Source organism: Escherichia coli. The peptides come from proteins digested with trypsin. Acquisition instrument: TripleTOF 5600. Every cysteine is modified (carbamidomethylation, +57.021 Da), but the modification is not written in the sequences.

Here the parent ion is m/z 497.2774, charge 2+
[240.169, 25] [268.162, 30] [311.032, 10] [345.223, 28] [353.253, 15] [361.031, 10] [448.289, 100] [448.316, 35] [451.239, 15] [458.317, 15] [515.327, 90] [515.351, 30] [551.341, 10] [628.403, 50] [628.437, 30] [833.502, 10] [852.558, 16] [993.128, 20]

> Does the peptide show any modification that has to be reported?
Yes. Present: phosphorylation on T2.

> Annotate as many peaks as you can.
{"345.223": "y3", "458.317": "y4", "515.327": "y5", "628.403": "y6", "268.162": "b3-H3PO4", "448.289": "precursor-H3PO4 2+"}

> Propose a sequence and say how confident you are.
AT(+79.97)LLGLGLR [0.99]

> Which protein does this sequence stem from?
Large ribosomal subunit protein uL30 (rpmD, P0AG53), residues 22 to 30.

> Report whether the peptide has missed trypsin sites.
No, none.

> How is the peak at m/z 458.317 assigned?
m/z 458.317, ion y4, the last 4 residues (LGLR), charge 1+.

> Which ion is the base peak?
What appears at m/z 448.289 is precursor-H3PO4 2+, namely the whole peptide after loss of phosphoric acid.